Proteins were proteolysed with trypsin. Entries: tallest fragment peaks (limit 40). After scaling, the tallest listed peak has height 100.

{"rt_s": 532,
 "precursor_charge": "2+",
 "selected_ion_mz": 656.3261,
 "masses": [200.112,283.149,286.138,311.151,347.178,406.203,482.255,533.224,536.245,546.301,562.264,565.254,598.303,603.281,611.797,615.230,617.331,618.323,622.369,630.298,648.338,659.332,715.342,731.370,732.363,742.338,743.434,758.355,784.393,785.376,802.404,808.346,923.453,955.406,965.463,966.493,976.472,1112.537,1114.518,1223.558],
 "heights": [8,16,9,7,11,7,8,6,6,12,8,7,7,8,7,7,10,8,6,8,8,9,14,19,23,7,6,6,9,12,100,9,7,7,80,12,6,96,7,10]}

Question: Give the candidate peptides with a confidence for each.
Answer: AQFYANAEELR - firm, 99%

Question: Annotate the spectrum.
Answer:
- 617.33: y_5
- 731.37: y_6
- 802.40: y_7
- 965.46: y_8
- 1112.54: y_9
- 347.18: b_3
- 784.39: y_7-H2O
- 785.38: y_7-NH3
- 1223.56: y_10-NH3
- 611.80: y_10-H2O++

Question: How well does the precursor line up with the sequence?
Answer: We calculate m/z 656.3200, so the error is +9.2 ppm.

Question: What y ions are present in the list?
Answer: y5, y6, y7, y8 and y9.